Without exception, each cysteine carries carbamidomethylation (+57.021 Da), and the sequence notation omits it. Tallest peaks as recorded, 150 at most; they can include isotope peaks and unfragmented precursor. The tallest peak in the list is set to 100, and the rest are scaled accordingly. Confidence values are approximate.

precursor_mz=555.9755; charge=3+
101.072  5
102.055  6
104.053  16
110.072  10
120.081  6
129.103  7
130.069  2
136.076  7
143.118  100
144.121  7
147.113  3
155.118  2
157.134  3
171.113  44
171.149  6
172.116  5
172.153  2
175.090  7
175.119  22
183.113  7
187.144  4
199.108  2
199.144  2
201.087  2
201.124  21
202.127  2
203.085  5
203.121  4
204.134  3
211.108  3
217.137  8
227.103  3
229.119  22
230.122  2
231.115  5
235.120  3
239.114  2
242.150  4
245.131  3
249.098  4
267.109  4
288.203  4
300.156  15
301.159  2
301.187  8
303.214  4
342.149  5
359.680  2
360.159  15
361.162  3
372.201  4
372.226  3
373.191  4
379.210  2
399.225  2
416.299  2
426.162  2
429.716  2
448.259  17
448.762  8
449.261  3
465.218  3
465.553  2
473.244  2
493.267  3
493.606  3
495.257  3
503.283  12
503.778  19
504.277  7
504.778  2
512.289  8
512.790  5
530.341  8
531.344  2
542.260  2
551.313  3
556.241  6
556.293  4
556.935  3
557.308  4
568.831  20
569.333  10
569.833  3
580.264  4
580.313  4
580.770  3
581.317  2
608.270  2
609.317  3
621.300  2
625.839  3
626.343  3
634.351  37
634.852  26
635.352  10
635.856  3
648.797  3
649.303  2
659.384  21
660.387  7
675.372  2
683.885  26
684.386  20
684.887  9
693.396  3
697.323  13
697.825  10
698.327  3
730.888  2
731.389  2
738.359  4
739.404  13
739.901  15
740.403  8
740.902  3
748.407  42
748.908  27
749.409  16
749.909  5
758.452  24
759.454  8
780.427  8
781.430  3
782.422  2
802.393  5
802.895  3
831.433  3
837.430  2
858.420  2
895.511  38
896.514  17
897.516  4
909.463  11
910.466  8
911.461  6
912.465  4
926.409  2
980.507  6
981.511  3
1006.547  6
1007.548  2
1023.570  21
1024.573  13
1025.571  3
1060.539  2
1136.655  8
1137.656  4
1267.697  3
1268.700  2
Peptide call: AVEVMIQHVENLKR
Assignment confidence: confident, 99%
Formula: C72H124N22O21S
Cleavages seen: 12 of 13
From protein: Inositol 1,4,5-triphosphate receptor associated 2 (IRAG2, Q12912)
Residues: 310-323
Taxon: Homo sapiens
Precursor neutral mass: 1664.905 Da
Order not fixed by the main ion series: A1-V2
Peak labels: a2 = 143.118 | b2 = 171.113 | y12²⁺ = 748.407 | y7 = 895.511 | y10²⁺ = 634.351 | y12²⁺ iso1 = 748.908 | y10²⁺ iso1 = 634.852 | y11²⁺ = 683.885 | y6 = 758.452 | y1 = 175.119 | VE internal = 229.119 | y8 = 1023.570 | y5 = 659.384 | VE-CO internal = 201.124 | y9²⁺ = 568.831 | y11²⁺ iso1 = 684.386 | y8-NH3²⁺ = 503.778 | y7 iso1 = 896.514 | y7²⁺ = 448.259 | immonium M = 104.053 | y12²⁺ iso2 = 749.409 | y12-NH3²⁺ = 739.901 | b3 = 300.156 | EVM internal = 360.159 | y8 iso1 = 1024.573 | y12-H2O²⁺ = 739.404 | y8-H2O²⁺ = 503.283 | immonium H = 110.072 | y9²⁺ iso1 = 569.333 | y10²⁺ iso2 = 635.352 | y11²⁺ iso2 = 684.887 | y6 iso1 = 759.454 | y12-NH3²⁺ iso1 = 740.403 | y9 = 1136.655 | MI-CO internal = 217.137 | y4 = 530.341 | y8²⁺ = 512.289 | y7²⁺ iso1 = 448.762 | a2 iso1 = 144.121 | y5 iso1 = 660.387 | y8-NH3²⁺ iso1 = 504.277 | y8-NH3 = 1006.547 | immonium E = 102.055 | EVM-H2O internal = 342.149 | VM internal = 231.115 | y8²⁺ iso1 = 512.790 | y12²⁺ iso3 = 749.909 | b2 iso1 = 172.116 | immonium Q = 101.072 | y9 iso1 = 1137.656 | y7 iso2 = 897.516 | y2 = 303.214 | VM-CO internal = 203.121 | MIQ internal = 373.191 | IQ internal = 242.150 | y10-NH3²⁺ = 625.839 | y12-NH3²⁺ iso2 = 740.902 | MI internal = 245.131 | y8 iso2 = 1025.571 | VE-H2O internal = 211.108 | y9²⁺ iso2 = 569.833 | y10²⁺ iso3 = 635.856 | y10-NH3²⁺ iso1 = 626.343 | y10 = 1267.697 | EVM internal iso1 = 361.162 | y7²⁺ iso2 = 449.261 | y8-NH3²⁺ iso2 = 504.778 | y10 iso1 = 1268.700 | VE-CO internal iso1 = 202.127 | y11-NH3²⁺ = 675.372 | y4 iso1 = 531.344 | EVMI internal = 473.244 | y3 = 416.299 | b4 = 399.225 | y8-NH3 iso1 = 1007.548 | b3 iso1 = 301.159 | IQH internal = 379.210 | VE internal iso1 = 230.122
Likely co-fragmented peptide: MAESLYEIR/2 at m/z 556.28, with b2 = 203.085 | y2 = 288.203 | y4 = 580.313 | y5 = 693.396 | y6 = 780.427 | y7 = 909.463 | y8 = 980.507

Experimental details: Sampled organism(s): Homo sapiens. Digestion of the proteins employed trypsin. Frag. method: HCD.